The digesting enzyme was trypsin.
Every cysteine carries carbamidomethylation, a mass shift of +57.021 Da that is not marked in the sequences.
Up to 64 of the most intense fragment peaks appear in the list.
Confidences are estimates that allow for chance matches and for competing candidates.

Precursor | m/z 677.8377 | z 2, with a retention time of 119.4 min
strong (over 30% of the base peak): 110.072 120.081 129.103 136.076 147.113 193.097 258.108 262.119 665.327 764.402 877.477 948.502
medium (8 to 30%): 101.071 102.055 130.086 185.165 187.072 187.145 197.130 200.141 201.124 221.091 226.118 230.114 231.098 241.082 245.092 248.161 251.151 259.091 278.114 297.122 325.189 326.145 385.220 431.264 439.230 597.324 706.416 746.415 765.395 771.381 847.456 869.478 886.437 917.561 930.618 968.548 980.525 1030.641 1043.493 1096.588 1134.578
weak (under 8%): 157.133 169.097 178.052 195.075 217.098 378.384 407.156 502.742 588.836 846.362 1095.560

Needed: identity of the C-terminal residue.
The residue is lysine (K).

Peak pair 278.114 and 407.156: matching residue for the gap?
Observed 129.042, residue mass 129.043, matched to glutamate (E).

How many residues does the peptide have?
13 residues long.

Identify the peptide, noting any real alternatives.
GYGEALVTNMATK
Confidence: 0.99

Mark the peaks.
147.113 = y1; 248.161 = y2; 665.327 = y6; 764.402 = y7; 877.477 = y8; 948.502 = y9; 1134.578 = y11; 221.091 = b2; 278.114 = b3; 407.156 = b4; 129.103 = y1-H2O; 130.086 = y1-NH3; 193.097 = a2; 258.108 = internal GEA; 102.055 = Imm-E; 136.076 = Imm-Y

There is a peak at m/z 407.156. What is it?
What appears at m/z 407.156 is b4, namely the first 4 residues (GYGE), charge 1+.